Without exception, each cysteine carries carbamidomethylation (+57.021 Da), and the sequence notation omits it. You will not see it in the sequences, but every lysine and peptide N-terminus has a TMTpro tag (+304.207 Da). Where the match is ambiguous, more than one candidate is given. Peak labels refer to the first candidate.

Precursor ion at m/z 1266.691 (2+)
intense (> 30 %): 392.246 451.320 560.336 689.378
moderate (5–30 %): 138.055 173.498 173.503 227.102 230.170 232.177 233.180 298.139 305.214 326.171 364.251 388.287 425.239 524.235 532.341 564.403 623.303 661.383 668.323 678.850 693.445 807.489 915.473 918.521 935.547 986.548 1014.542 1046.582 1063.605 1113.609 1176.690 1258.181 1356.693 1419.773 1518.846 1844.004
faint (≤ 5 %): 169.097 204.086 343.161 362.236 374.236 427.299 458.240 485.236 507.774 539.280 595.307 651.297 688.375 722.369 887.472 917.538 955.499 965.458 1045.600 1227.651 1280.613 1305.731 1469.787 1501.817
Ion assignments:
169.097 → internal-PA
227.102 → internal-EP
298.139 → internal-PAE
305.214 → intact tag
326.171 → internal-PEV
343.161 → internal-VNE
364.251 → a1
392.246 → b1
425.239 → internal-PEVV
451.320 → y1
485.236 → internal-NEIQ
524.235 → internal-PAEPE
532.341 → a3
539.280 → internal-PEVVN
560.336 → b3
564.403 → y2
623.303 → internal-PAEPEV
661.383 → a4
668.323 → internal-PEVVNE
689.378 → b4
693.445 → y3
807.489 → y4
887.472 → a6
915.473 → b6
917.538 → y5-H2O
918.521 → y5-NH3
935.547 → y5
986.548 → a7
1014.542 → b7
1045.600 → y6-H2O
1046.582 → y6-NH3
1063.605 → y6
1113.609 → b8
1176.690 → y7
1227.651 → b9
1258.181 → prec-NH3^2
1305.731 → y8
1356.693 → b10
1419.773 → y9
1469.787 → b11
1501.817 → y10-NH3
1518.846 → y10
1844.004 → y13
Interpretation: SPAEPEVVNEIQQNELK
Match probability: 99%
PTMs: only the fixed ones; Molecular formula: C98[13C]14H184N24[15N]4O37; Explained intensity: 83%; Bond coverage: 14 of 16; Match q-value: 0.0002; Neutral mass: 2531.367 Da; Order not shown by the fragments: P2-A3, P5-E6

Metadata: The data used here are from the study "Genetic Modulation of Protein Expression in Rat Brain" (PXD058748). The sample was prepared from Rattus norvegicus. The sample: material: whole brain. Enzyme used for proteolysis: trypsin. Spectra from Orbitrap Fusion, fragmentation method HCD.